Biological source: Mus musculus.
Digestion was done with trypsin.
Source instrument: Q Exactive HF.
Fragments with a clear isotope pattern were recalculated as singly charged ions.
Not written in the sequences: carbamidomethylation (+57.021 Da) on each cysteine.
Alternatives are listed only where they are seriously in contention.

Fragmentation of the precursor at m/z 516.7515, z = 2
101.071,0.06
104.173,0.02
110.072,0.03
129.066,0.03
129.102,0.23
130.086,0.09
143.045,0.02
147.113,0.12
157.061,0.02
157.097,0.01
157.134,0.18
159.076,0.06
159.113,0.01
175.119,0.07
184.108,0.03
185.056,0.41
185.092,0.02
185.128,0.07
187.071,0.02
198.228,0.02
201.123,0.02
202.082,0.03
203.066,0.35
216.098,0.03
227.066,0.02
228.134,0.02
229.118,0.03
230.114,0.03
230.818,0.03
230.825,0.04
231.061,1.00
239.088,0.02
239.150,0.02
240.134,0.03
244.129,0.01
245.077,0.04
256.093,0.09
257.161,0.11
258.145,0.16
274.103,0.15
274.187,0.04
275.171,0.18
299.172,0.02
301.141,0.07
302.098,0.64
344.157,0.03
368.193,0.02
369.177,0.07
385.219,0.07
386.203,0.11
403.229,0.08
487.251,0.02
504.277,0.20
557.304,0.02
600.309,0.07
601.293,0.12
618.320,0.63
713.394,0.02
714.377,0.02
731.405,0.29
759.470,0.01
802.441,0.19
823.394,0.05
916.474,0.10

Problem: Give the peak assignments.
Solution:
| m/z | ion |
|---|---|
| 147.113 | y1 +K |
| 618.320 | y5 |
| 731.405 | y6 +L |
| 802.441 | y7 +A |
| 231.061 | b2 +DD |
| 302.098 | b3 +A |
| 129.102 | y1-H2O |
| 130.086 | y1-NH3 |
| 600.309 | y5-H2O |
| 601.293 | y5-NH3 |
| 713.394 | y6-H2O |
| 714.377 | y6-NH3 |
| 203.066 | a2 |
| 274.103 | a3 |
| 157.134 | internal-AL-CO |
| 159.076 | internal-DA-CO |
| 185.128 | internal-AL |
| 187.071 | internal-DA |

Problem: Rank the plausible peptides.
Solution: DDALGEERK
Conf.: high

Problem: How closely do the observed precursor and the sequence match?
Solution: m/z (calc) = 516.7515; error = +0.1 ppm.

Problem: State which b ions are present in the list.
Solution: b2 and b3.

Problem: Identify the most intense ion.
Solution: The m/z 231.061 peak is b2, meaning the first 2 residues (DD), charge 1+.